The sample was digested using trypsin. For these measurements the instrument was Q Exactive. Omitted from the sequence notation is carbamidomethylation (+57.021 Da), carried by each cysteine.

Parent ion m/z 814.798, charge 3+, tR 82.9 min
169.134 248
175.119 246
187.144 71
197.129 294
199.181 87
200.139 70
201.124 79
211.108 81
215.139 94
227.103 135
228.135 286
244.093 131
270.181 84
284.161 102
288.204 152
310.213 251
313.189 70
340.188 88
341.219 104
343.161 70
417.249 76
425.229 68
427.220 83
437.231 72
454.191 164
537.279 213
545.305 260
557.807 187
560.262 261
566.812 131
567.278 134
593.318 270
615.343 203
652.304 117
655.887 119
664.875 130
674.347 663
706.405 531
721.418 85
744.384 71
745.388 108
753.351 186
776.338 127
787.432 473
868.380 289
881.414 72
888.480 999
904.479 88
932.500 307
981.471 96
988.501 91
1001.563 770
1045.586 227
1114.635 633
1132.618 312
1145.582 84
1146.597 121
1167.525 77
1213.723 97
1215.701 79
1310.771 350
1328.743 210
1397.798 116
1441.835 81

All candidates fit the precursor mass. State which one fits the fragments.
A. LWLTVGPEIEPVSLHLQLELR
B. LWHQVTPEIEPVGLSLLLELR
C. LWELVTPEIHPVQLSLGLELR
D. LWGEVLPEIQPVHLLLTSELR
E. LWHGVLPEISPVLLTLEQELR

LWHGVLPEISPVLLTLEQELR, option E. Matched ions (b and y): 3 for A, 4 for B, 3 for C, 3 for D and 24 for E.

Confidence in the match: almost certain
Peak assignments: 175.119 y1, 288.204 y2, 417.249 y3, 545.305 y4, 674.347 y5, 787.432 y6, 888.480 y7, 1001.563 y8, 1213.723 y10, 1310.771 y11, 655.887 y11^2, 1397.798 y12, 437.231 b3, 593.318 b5, 706.405 b6, 932.500 b8, 1045.586 b9, 1132.618 b10, 566.812 b10^2, 615.343 b11^2, 1328.743 b12, 664.875 b12^2, 1441.835 b13, 721.418 b13^2, 169.134 int PV-28, 187.144 int LT-28, 197.129 int PV, 201.124 int IS, 215.139 int LT, 227.103 int PE, 270.181 int GVL, 284.161 int SPV, 310.213 int VLP, 340.188 int LPE, 427.220 int PEIS